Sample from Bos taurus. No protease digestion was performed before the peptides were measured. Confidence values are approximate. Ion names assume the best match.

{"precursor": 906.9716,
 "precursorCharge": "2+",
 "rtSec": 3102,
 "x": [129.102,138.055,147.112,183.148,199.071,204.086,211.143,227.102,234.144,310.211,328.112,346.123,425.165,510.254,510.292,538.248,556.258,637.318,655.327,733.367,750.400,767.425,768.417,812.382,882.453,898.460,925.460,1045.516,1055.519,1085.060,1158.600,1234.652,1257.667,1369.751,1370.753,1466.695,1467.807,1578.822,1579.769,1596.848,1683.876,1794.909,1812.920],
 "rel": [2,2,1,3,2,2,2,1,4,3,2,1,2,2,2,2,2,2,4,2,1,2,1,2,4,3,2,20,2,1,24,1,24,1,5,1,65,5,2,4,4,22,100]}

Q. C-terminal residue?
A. That is lysine (K).

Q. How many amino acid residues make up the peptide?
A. It has 15 residues.

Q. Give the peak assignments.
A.
y(1): 147.11
y(2): 234.14
y(4): 510.29
y(6): 767.43
y(7): 882.45
y(8): 1045.52
y(9): 1158.60
y(10): 1257.67
y(11): 1370.75
y(12): 1467.81
y(13): 1596.85
y(14): 1683.88
b(3): 346.12
b(5): 556.26
b(6): 655.33
b(7): 768.42
b(12): 1466.70
b(13): 1579.77
y(1)-18: 129.10
y(13)-18: 1578.82
b(2)-18: 199.07
b(3)-18: 328.11
b(4)-18: 425.17
b(5)-18: 538.25
b(6)-18: 637.32
b(7)-18: 750.40
p: 1812.92
int(PI-28): 183.15
int(PI): 211.14
int(EP): 227.10
int(PIV): 310.21

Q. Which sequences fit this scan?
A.
1. ESEPIVIYDKEYLSK (99%)

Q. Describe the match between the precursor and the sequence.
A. Calc. m/z 906.9669, error +5.2 ppm.

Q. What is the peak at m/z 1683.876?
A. It is y(14) at m/z 1683.876: the last 14 residues (SEPIVIYDKEYLSK), charge 1+.